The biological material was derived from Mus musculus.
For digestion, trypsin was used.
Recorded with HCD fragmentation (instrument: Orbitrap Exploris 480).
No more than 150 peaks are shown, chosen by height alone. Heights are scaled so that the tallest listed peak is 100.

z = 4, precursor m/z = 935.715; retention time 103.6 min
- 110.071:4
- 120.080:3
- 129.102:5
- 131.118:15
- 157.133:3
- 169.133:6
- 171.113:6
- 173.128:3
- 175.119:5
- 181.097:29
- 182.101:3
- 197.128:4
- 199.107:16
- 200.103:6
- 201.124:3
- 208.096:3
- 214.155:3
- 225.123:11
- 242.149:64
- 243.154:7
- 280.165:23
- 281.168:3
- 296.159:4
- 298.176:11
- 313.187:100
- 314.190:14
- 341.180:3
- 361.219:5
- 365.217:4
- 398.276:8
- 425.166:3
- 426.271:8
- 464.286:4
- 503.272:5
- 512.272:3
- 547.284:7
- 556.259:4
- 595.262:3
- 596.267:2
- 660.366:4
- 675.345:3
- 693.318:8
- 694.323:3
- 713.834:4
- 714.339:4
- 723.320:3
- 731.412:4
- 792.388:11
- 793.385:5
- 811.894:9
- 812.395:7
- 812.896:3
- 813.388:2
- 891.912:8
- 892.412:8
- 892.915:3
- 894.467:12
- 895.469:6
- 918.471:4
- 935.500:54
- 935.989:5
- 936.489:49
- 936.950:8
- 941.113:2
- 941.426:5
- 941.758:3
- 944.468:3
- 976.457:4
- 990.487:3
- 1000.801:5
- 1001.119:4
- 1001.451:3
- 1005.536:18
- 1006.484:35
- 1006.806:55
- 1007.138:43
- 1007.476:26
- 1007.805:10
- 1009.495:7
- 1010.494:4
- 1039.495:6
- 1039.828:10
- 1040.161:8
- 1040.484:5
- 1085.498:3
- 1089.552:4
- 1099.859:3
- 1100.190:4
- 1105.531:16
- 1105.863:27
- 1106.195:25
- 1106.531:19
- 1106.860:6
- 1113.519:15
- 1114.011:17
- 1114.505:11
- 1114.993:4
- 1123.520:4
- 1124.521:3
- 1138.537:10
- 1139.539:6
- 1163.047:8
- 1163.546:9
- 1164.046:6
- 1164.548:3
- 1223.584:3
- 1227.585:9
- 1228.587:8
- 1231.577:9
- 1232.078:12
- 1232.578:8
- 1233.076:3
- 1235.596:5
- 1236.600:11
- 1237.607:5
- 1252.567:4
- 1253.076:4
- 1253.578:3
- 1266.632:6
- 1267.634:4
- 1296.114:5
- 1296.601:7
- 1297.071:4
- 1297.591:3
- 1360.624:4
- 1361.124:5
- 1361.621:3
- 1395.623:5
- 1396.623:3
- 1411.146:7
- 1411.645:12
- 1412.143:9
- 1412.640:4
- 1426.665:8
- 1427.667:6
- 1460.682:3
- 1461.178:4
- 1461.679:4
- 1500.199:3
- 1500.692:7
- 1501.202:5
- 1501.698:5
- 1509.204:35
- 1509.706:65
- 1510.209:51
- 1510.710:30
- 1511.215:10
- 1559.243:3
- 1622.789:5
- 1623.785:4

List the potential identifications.
IQALPTVPVTEEHVGSGLEC[Carbamidomethyl]PVC[Carbamidomethyl]KEDYALGESVR
Estimated confidence: confident

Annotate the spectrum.
m/z 313.187: b3+
m/z 1509.706: y27++ isotope
m/z 242.149: b2+
m/z 1510.209: y27++ 2nd isotope
m/z 1006.484: y27+++
m/z 1509.204: y27++
m/z 1510.710: y27++ 3rd isotope
m/z 181.097: internal PT-H2O
m/z 1105.863: y30+++ isotope
m/z 1106.195: y30+++ 2nd isotope
m/z 280.165: internal PTV-H2O
m/z 1106.531: y30+++ 3rd isotope
m/z 1114.011: y20++ isotope
m/z 199.107: internal PT
m/z 1105.531: y30+++
m/z 1113.519: y20++
m/z 314.190: b3+ isotope
m/z 1411.645: y25++ isotope
m/z 894.467: y8+
m/z 1232.078: y22++ isotope
m/z 298.176: internal PTV
m/z 1114.505: y20++ 2nd isotope
m/z 225.123: b2-NH3+
m/z 1138.537: y10+
m/z 1039.828: y28+++ isotope
m/z 1231.577: y22++
m/z 1412.143: y25++ 2nd isotope
m/z 1163.546: y21++ isotope
m/z 811.894: y14++
m/z 1040.161: y28+++ 2nd isotope
m/z 693.318: internal PVTEEH
m/z 1426.665: y12+
m/z 1163.047: y21++
m/z 1232.578: y22++ 2nd isotope
m/z 891.912: y15++
m/z 398.276: a4+
m/z 426.271: b4+
m/z 892.412: y15++ isotope
m/z 812.395: y14++ isotope
m/z 243.154: b2+ isotope
m/z 547.284: y5+
m/z 1009.495: y9+
m/z 1411.146: y25++
m/z 1500.692: y27-NH3++
m/z 171.113: internal GL
m/z 1039.495: y28+++
m/z 1266.632: y11+
m/z 1427.667: y12+ isotope
m/z 169.133: internal VP-CO
m/z 200.103: internal QA
m/z 1164.046: y21++ 2nd isotope
m/z 1139.539: y10+ isotope
m/z 895.469: y8+ isotope
m/z 1622.789: y14+
m/z 1361.124: y24++ isotope
m/z 175.119: y1+
m/z 1501.202: y27-NH3++ isotope
m/z 361.219: y3+
m/z 1296.114: y23++
m/z 1501.698: y27-NH3++ 2nd isotope
m/z 731.412: y7+
m/z 713.834: y12++
m/z 660.366: y6+
m/z 556.259: internal PVTEE
m/z 1461.178: y26++ isotope
m/z 1412.640: y25++ 3rd isotope
m/z 296.159: b3-NH3+
m/z 1623.785: y14+ isotope
m/z 197.128: internal VP
m/z 110.071: immonium H
m/z 1360.624: y24++
m/z 1267.634: y11+ isotope
m/z 1461.679: y26++ 2nd isotope
m/z 1010.494: y9+ isotope
m/z 714.339: y12++ isotope
m/z 281.168: internal PTV-H2O isotope
m/z 892.915: y15++ 2nd isotope
m/z 1361.621: y24++ 2nd isotope
m/z 694.323: internal PVTEEH isotope
m/z 812.896: y14++ 2nd isotope
m/z 1233.076: y22++ 3rd isotope
m/z 1460.682: y26++
m/z 1164.548: y21++ 3rd isotope
m/z 182.101: internal PT-H2O isotope
m/z 1500.199: y27-H2O++
m/z 173.128: internal TV-CO
m/z 214.155: a2+
m/z 201.124: internal TV

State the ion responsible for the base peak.
At m/z 313.187: b3+, corresponding to the first 3 residues (IQA), charge 1+.

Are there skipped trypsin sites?
1, on the C-terminal side of K24.